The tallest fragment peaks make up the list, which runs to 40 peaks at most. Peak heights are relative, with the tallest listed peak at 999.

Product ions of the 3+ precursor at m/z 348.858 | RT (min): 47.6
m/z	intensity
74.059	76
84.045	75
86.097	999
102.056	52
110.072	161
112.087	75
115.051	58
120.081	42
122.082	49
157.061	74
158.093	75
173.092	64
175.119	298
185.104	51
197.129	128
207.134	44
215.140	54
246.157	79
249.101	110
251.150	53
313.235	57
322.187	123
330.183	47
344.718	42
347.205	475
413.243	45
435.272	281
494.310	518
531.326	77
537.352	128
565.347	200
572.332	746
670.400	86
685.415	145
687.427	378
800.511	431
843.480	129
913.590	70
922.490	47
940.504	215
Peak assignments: y1 +R (175.119), y2 +F (322.187), y3 +I (435.272), y4 +H (572.332), y5 +I (685.415), y7 +GT (843.480), y1-NH3 (158.093), y7-H2O²⁺ (413.243), y8-NH3 (940.504), int(TI-H2O) (197.129), int(TI) (215.140), int(IH) (251.150), imm T (74.059), imm L/I (86.097), imm H (110.072), imm R-NH3 (112.087), imm F (120.081)
Suggested sequence: SNGTIHIFR (prob. 0.99)
Modified residues: none | Monoisotopic mass: 1043.5512 Da | Intensity explained: 53% | Bond coverage: 6 of 8 | Protein: E3 ubiquitin-protein ligase TRIM56 (TRIM56, Q9BRZ2) | Precursor neutral mass: 1043.552 Da | Residues the ladder does not order: S1-N2, G3-T4
Likely co-fragmented peptide: ELIRAITAR, 3+, precursor 348.22. Ions: y2 (246.157), y3 (347.205), y5 (531.326), y6 (687.427), y7 (800.511), y8 (913.590)

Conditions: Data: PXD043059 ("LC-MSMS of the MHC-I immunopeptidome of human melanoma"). Sampled organism(s): Homo sapiens. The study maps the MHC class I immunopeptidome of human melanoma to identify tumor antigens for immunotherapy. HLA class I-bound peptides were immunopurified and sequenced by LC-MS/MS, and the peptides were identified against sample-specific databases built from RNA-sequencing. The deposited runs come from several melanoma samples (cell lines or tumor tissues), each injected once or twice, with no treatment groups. Conditions of this sample: extract: MHC class I immunoprecipitated peptides. Undigested sample; no protease applied. Spectrometer: orbitrap.